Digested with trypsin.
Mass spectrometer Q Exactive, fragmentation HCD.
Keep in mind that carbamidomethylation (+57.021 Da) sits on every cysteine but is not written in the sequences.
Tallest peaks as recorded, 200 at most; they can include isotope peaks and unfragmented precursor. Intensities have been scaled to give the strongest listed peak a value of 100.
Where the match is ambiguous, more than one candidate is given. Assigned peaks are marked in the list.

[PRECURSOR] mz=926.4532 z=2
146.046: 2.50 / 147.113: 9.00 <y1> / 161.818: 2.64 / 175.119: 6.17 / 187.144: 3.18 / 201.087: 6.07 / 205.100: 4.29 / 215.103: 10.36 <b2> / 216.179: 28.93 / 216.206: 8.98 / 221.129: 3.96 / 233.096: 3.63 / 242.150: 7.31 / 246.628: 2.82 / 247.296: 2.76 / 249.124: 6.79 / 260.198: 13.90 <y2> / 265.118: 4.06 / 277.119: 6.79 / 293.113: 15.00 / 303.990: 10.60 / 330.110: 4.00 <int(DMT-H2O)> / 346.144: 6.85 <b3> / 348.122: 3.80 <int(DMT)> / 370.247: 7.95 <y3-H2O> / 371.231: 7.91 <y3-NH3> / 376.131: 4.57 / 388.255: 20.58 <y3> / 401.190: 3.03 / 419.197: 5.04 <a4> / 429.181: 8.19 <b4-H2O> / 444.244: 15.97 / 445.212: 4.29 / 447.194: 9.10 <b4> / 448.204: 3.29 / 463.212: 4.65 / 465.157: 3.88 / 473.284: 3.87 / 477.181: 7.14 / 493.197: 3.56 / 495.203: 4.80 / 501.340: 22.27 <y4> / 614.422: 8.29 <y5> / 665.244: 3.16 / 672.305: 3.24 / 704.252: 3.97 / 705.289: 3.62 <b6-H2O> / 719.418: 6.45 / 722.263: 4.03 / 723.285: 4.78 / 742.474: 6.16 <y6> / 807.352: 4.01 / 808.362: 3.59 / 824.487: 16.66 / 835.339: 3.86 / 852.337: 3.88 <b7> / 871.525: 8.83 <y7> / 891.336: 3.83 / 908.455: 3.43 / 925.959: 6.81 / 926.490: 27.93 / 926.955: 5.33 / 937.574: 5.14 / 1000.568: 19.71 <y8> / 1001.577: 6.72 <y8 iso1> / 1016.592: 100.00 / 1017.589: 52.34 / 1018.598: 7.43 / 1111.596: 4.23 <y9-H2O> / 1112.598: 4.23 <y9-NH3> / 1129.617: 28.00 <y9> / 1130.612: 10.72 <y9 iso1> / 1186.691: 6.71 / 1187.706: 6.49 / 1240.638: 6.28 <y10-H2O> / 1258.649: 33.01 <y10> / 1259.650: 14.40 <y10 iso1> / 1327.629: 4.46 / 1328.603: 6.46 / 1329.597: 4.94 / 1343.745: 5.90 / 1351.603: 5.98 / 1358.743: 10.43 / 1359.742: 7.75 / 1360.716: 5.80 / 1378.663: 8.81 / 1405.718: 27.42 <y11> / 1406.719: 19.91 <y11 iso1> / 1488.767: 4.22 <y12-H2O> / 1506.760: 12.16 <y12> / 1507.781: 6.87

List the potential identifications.
VDMTFEEEEQLLQLK (confidence 99%)
Likely interfering peptide: AEYEGDGIPTVFVAVAGR, 2+, precursor 925.97. Ions: y1 175.119, b2 201.087, y5 473.284, b4 493.197, b6 665.244, y7 719.418, b7 722.263, y10 1016.592, y12 1186.691, y14 1358.743